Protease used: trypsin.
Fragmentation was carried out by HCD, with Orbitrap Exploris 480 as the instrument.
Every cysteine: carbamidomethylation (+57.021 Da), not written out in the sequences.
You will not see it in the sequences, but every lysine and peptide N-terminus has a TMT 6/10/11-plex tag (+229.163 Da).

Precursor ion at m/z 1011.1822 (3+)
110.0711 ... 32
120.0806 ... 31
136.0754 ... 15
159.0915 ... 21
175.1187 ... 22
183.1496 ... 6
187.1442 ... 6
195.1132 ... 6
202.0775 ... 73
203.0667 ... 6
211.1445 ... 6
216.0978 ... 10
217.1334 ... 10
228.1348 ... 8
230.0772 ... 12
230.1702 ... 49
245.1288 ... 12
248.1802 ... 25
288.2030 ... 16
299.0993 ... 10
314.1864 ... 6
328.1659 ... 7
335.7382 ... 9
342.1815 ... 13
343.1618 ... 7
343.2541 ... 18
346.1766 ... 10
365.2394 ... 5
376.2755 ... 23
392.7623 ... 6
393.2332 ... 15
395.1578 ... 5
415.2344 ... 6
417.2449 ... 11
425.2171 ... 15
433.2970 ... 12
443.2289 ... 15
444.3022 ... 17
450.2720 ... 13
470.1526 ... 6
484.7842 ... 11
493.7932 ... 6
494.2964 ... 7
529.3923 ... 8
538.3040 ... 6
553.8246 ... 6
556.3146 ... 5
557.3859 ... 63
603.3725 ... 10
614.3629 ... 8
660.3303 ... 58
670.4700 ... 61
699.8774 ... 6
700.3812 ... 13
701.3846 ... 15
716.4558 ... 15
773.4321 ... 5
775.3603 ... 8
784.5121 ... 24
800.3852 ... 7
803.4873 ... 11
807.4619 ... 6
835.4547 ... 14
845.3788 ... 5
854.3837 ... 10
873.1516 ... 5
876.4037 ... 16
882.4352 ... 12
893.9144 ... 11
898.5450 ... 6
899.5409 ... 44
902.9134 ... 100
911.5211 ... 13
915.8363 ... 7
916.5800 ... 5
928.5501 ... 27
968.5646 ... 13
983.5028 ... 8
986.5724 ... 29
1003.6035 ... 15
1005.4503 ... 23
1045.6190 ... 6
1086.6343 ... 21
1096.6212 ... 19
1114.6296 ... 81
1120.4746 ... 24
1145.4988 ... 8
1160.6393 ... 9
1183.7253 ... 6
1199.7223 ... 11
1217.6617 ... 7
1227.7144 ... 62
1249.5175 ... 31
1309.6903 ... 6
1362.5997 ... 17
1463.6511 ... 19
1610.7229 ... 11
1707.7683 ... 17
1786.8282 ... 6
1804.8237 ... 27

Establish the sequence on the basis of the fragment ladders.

Precursor at m/z 1011.1822 and 3+, hence neutral mass 3030.525 Da.

y ions, from the C-terminus, starting at water plus a proton (19.018):
y1 175.1187: +156.1009 = R
y2 288.2030: +113.0843 = L/I
y3 417.2449: +129.0419 = E
y ion 660.3303: +243.0854 = a gap, perhaps D + Q, or E + N, or G + W
y ion 775.3603: +115.0300 = D
y ion 876.4037: +101.0434 = T
y ion 1005.4503: +129.0466 = E
y ion 1120.4746: +115.0243 = D
y ion 1249.5175: +129.0429 = E
y ion 1362.5997: +113.0822 = L/I
y ion 1463.6511: +101.0514 = T
y ion 1610.7229: +147.0718 = F
y ion 1707.7683: +97.0454 = P
y ion 1804.8237: +97.0554 = P
Step from the final y ion to the whole peptide (MH+): 1226.71 = a stretch of undetermined residues

b series read N-terminus first; origin at a proton (1.007):
b1 343.2541: +342.2468 = L/I with the terminal +229.16
b2 444.3022: +101.0481 = T
b3 557.3859: +113.0837 = L/I
b4 670.4700: +113.0841 = L/I
b5 784.5121: +114.0421 = N
b6 899.5409: +115.0288 = D
b7 986.5724: +87.0315 = S
b8 1114.6296: +128.0572 = Q
b9 1227.7144: +113.0848 = L/I

Putting the steps together: LTLLNDSQLPPFTLEDETD[gap 243.0854]ELR. This is not a full sequence. L is written for L/I.

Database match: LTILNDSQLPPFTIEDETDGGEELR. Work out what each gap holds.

The gap of 243.0854 is GGE, calculated 243.086.
Peptide mass: 3030.524 Da (calculated).

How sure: very high
Assignments: 120.08 [immonium F] | 175.12 [y1+] | 183.15 [int(LP-CO)] | 195.11 [int(PP)] | 203.07 [int(DS)] | 211.14 [int(LP)] | 216.10 [int(SQ)] | 217.13 [int(PF-CO)] | 228.13 [int(LN)] | 230.08 [int(ND)] | 230.17 [intact tag] | 245.13 [int(PF)] | 288.20 [y2+] | 328.17 [int(PFT-H2O)] | 342.18 [int(PPF)] | 343.16 [int(LND)] | 343.25 [b1+] | 346.18 [int(PFT)] | 417.24 [y3+] | 443.23 [int(PPFT)] | 444.30 [b2+] | 529.39 [a3+] | 556.31 [int(PPFTI)] | 557.39 [b3+] | 660.33 [y6+] | 670.47 [b4+] | 775.36 [y7+] | 784.51 [b5+] | 845.38 [y15-H2O++] | 854.38 [y15++] | 876.40 [y8+] | 893.91 [y16-H2O++] | 899.54 [b6+] | 902.91 [y16++] | 968.56 [b7-H2O+] | 986.57 [b7+] | 1005.45 [y9+] | 1086.63 [a8+] | 1096.62 [b8-H2O+] | 1114.63 [b8+] | 1120.47 [y10+] | 1199.72 [a9+] | 1227.71 [b9+] | 1249.52 [y11+] | 1362.60 [y12+] | 1463.65 [y13+] | 1610.72 [y14+] | 1707.77 [y15+] | 1804.82 [y16+]